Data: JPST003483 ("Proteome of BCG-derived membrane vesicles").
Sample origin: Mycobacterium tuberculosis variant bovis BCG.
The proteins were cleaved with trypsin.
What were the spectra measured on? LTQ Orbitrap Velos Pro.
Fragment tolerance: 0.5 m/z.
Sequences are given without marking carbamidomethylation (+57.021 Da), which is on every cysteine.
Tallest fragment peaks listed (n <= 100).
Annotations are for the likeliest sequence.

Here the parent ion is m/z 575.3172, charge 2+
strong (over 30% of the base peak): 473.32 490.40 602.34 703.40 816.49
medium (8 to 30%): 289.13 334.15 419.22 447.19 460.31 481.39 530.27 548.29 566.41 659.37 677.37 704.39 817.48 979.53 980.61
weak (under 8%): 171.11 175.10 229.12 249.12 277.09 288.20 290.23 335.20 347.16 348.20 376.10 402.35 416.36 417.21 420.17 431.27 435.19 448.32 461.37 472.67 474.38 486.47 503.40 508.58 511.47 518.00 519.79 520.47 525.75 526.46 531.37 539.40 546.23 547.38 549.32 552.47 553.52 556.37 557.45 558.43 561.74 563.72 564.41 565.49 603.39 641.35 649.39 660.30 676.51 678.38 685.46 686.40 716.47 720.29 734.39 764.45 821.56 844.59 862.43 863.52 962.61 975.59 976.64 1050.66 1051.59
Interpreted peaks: y1 175.10, y2 288.20, b3 334.15, y3 416.36, y3 isotope 417.21, a4 419.22, b4 447.19, b4 isotope 448.32, y4 473.32, y4 isotope 474.38, y8-H2O++ 481.39, y8++ 490.40, y9++ 525.75, b5-H2O 530.27, b5-H2O isotope 531.37, b5 548.29, b5 isotope 549.32, parent-H2O++ 566.41, y5 602.34, y5 isotope 603.39, b6-H2O 659.37, b6-H2O isotope 660.30, b6 677.37, b6 isotope 678.38, y6-NH3 686.40, y6 703.40, y6 isotope 704.39, b7 734.39, y7 816.49, y7 isotope 817.48, b8 862.43, b8 isotope 863.52, b9 975.59, b9 isotope 976.64, y8 979.53, y8 isotope 980.61, y9 1050.66, y9 isotope 1051.59
Peptide: VAYITEGQLR 0.99
Monoisotopic mass: 1148.6190 Da; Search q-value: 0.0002; Protein's organism: Mycobacterium tuberculosis; Observed mass: 1148.620 Da